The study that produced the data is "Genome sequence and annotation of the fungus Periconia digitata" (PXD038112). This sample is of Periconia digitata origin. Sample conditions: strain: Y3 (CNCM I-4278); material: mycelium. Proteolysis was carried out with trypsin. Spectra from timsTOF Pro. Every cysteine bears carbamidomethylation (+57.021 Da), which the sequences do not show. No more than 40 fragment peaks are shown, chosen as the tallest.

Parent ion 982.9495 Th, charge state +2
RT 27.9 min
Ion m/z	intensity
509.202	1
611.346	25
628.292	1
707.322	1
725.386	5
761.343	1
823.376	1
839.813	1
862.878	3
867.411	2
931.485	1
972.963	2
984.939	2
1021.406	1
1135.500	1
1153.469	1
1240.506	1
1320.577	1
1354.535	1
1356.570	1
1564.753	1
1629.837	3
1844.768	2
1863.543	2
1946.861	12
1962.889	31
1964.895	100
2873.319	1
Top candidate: QLSTTGGDYDMANPPELR (confidence 0.60)
Assignments:
611.346  y5
628.292  b7-NH3
725.386  y6
1021.406  b10-NH3
1240.506  b12
1320.577  y11
1354.535  b13
1964.895  parent